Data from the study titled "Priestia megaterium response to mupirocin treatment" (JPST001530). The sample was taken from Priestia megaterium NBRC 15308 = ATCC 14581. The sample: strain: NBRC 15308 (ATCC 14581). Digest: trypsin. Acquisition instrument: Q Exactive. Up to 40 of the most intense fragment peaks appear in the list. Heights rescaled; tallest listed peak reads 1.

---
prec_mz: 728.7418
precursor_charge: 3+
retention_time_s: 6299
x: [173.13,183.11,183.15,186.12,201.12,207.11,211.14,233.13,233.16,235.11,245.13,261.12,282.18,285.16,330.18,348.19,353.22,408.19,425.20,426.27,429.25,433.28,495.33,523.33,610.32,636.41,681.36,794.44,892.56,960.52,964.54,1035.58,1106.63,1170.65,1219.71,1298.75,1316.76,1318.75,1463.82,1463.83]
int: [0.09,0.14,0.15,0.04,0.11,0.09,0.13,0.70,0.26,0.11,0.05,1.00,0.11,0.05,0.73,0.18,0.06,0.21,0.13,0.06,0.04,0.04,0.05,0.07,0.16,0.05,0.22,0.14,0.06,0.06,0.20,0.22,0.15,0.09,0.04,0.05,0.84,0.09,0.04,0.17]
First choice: ISFIPYFPLAAGLLAGKYDK (confident, 99%)
Theoretical neutral mass: 2183.2031 Da; Matched intensity: 87%; Bonds covered: 12 of 19; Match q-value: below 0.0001; Neutral mass: 2183.204 Da; Order not shown by the fragments: I1-S2, I4-Y6, G12-L13, G16-K17, Y18-K20
Fragment ions:
- 425.20: y3
- 610.32: y5
- 681.36: y6
- 794.44: y7
- 964.54: y9
- 1035.58: y10
- 1106.63: y11
- 1219.71: y12
- 1316.76: y13
- 1463.82: y14
- 201.12: b2
- 348.19: b3
- 1298.75: y13-H2O
- 183.11: b2-H2O
- 330.18: b3-H2O
- 173.13: a2
- 183.15: IP-CO internal
- 186.12: GK internal
- 207.11: SF-CO internal
- 211.14: IP internal
- 233.13: PY-CO internal
- 235.11: SF internal
- 245.13: FP internal
- 261.12: PY internal
- 282.18: PLA internal
- 353.22: PLAA internal
- 408.19: PYF internal
- 429.25: FPLA internal
- 523.33: PLAAGL internal